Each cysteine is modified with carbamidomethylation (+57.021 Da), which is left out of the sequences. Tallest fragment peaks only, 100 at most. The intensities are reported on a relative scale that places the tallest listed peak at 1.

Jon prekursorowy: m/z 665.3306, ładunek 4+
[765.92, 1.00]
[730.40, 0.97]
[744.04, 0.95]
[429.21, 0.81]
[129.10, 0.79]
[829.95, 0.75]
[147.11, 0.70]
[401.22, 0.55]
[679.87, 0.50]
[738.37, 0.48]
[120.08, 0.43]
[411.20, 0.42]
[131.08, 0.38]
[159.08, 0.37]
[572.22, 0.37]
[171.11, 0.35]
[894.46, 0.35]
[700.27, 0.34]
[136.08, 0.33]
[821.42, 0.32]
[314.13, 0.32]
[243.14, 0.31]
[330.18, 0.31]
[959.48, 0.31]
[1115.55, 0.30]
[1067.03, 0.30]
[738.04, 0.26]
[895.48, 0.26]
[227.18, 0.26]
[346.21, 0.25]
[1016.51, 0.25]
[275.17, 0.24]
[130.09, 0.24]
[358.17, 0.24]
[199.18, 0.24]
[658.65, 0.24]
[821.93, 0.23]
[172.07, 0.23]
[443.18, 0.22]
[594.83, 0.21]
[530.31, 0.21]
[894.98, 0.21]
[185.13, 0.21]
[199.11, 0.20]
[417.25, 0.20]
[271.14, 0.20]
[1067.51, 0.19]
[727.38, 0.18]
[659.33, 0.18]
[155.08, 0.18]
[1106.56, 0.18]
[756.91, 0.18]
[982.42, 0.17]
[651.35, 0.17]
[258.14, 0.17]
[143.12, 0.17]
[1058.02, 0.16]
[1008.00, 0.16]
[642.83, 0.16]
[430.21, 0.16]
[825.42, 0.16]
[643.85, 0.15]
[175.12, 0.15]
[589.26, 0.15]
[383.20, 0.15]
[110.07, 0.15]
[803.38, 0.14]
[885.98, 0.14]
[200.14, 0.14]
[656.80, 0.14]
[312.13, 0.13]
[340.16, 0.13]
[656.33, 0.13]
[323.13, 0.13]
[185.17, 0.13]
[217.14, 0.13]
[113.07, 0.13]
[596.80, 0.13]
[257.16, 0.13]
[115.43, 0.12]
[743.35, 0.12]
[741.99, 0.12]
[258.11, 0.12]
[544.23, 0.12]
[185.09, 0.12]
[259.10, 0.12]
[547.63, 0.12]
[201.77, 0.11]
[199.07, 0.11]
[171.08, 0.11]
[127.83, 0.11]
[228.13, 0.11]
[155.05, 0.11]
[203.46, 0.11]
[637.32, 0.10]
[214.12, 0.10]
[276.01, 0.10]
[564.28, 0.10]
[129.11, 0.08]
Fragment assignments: 147.11 (y1 +K); 275.17 (y2 +Q); 346.21 (y3 +A); 417.25 (y4 +A); 594.83 (y10^2+); 679.87 (y12^2+ +GL); 730.40 (y13^2+ +T); 765.92 (y14^2+ +A); 829.95 (y15^2+ +Q); 894.46 (y16^2+ +E); 1016.51 (y18^2+ +DE); 1067.03 (y19^2+ +T); 1115.55 (y20^2+ +P); 744.04 (y20^3+); 159.08 (b2 +AS); 429.21 (b6); 129.10 (y1-18); 130.09 (y1-17); 257.16 (y2-18); 258.14 (y2-17); 756.91 (y14-18^2+); 1008.00 (y18-17^2+); 1058.02 (y19-18^2+); 1106.56 (y20-18^2+); 312.13 (b5-18); 411.20 (b6-18); 982.42 (b11-18); 131.08 (a2); 401.22 (a6); 143.12 (int GL-28); 171.11 (int GL); 172.07 (int GGG); 185.13 (int IA); 199.11 (int PT); 214.12 (int GGV); 258.11 (int EQ); 259.10 (int SGGG); 271.14 (int AAQ); 314.13 (int PTD); 443.18 (int PTDE); 572.22 (int PTDEE); 700.27 (int PTDEEQ); 129.11 (imm R)
Assignment: ASGGGVPTDEEQATGLEREIMIAAQK, probability 99%
PTMs: none; Elemental formula: C110H184N32O42S; Monoisotopic mass: 2657.2967 Da; Mass error: -1.3 ppm; Matched intensity: 60%; Bond coverage: 14 of 25; Specificity: one end was not made by the enzyme; Residues whose order the peaks leave open: A1-S2, G3-V6, D9-E10, G15-L16, E17-I22

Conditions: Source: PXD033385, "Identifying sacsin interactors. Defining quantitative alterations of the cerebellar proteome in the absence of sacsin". The study's record names Homo sapiens and Mus musculus. Experimental condition: strain: C57BL/6; material: cerebellum; genotype: wild type; extract: whole tissue lysate (8 M urea); method: Orbitrap Exploris 480. The peptides result from digestion with trypsin. Fragmentation method: HCD.